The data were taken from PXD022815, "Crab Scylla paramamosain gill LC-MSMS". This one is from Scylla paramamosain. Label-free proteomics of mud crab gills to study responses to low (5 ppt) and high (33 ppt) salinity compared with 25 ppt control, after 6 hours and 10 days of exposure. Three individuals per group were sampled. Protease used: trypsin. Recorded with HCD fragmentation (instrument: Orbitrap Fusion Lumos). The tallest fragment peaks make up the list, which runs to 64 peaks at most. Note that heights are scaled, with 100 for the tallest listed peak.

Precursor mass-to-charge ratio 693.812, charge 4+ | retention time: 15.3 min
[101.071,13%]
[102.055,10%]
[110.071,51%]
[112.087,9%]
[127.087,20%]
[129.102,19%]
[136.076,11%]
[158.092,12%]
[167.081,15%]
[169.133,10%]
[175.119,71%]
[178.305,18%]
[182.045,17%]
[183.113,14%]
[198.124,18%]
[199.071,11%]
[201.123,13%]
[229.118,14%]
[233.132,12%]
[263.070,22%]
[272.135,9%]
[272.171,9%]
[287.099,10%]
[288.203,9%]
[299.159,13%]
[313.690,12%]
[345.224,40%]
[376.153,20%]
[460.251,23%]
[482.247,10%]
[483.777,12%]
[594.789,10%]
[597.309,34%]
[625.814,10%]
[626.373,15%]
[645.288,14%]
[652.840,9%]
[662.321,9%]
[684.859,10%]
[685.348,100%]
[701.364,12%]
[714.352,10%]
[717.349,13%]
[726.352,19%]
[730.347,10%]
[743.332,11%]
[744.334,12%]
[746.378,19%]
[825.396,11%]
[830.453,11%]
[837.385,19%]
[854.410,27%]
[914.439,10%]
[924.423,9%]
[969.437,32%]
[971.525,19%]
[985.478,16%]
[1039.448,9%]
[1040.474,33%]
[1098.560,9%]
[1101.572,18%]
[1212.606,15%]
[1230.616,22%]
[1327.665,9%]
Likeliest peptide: LDM[Oxidation]LEQSRPEM[Oxidation]QNQADQEHDAVR (90%)
Molecular formula: C110H178N36O44S2; Bonds covered: 10 of 22; Protein: C-type lectin domain-containing protein (O3P69_020344, A0AAW0TM25); Residues: 159-181; Taxon: Scylla paramamosain; Stretches of unproven order: L1-D2, L4-Q14, A21-V22
Ion assignments:
- y1, 175.119
- y3, 345.224
- y4, 460.251
- y5, 597.309
- y5(2+), 299.159
- y6, 726.352
- y7, 854.410
- y8, 969.437
- y9, 1040.474
- b2, 229.118
- b3, 376.153
- y1-NH3, 158.092
- y7-NH3, 837.385
- a2, 201.123
- imm(Q), 101.071
- imm(E), 102.055
- imm(H), 110.071
- imm(R-NH3), 112.087